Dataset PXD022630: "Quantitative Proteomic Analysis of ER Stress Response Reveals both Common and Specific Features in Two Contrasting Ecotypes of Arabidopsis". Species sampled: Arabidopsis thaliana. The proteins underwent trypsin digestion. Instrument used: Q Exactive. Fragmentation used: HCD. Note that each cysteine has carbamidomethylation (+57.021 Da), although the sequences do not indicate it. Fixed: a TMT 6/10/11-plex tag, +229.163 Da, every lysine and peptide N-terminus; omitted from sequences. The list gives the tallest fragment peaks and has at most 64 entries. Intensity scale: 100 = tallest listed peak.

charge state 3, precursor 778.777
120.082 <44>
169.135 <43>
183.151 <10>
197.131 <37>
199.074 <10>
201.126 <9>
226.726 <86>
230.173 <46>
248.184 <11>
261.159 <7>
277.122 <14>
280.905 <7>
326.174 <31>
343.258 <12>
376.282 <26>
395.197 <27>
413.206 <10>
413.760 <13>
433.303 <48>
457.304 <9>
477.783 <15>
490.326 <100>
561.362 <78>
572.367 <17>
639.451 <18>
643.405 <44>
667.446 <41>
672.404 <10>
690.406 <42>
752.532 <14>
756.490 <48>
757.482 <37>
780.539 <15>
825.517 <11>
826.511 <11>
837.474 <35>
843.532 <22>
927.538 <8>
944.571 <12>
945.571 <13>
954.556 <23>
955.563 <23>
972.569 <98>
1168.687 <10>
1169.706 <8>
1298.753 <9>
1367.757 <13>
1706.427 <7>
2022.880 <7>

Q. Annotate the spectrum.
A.
ion	m/z
y1	376.282
y2	433.303
y3	490.326
y4	561.362
y5	690.406
y6	837.474
b1	343.258
b3	572.367
b4	643.405
b5	756.490
b7	972.569
b9	1168.687
b6-H2O	825.517
b7-H2O	954.556
a7	944.571
int. PV-CO	169.135
int. PV	197.131
int. LS	201.126
int. LF	261.159
int. FE	277.122
int. EPV	326.174
int. SEPV	413.206
imm. F	120.082
intact tag	230.173
b5 M+1	757.482
b6-H2O M+1	826.511
a7 M+1	945.571
b7-H2O M+1	955.563
b9 M+1	1169.706

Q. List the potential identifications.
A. LTQALSEPVESLFEAGGK (prob. 99%)

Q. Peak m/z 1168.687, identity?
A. m/z 1168.687, ion b9, the first 9 residues (LTQALSEPV), charge 1+.

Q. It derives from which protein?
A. Protein ROOT HAIR DEFECTIVE 3 homolog 2 (At5g45160, Q9FKE9), residues 464 to 481; it is shared, with other genes numbering 3.

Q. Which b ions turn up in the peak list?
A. b1, b3, b4, b5, b7 and b9.

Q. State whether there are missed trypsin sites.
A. No.